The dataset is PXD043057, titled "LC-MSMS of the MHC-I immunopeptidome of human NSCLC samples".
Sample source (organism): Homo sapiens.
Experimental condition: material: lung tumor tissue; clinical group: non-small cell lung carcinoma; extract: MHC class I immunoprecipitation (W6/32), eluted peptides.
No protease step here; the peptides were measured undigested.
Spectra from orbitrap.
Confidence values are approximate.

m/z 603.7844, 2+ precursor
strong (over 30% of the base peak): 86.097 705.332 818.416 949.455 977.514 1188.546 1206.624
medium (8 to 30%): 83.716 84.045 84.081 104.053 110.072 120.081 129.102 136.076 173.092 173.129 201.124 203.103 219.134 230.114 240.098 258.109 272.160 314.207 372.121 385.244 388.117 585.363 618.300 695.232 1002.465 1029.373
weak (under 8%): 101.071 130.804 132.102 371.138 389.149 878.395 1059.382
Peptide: QEMISEQRW, 99%
Mods: none
Elemental formula: C51H79N15O17S
Precursor mass error: +3.6 ppm
Bond coverage: 5 of 8
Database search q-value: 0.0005
Source protein: E3 ubiquitin-protein ligase LRSAM1 (LRSAM1, Q6UWE0)
Residues: 501-509
Taxon: Homo sapiens
Precursor neutral mass: 1205.554 Da
Assigned peaks:
705.332 y5
86.097 imm(L/I)
949.455 y7
818.416 y6
201.124 int IS
618.300 y4
104.053 imm(M)
258.109 b2
240.098 b2-H2O
372.121 b3-NH3
84.045 imm(E-H2O)
173.129 int IS-CO
230.114 a2
1002.465 b8
101.071 a1
371.138 b3-H2O
389.149 b3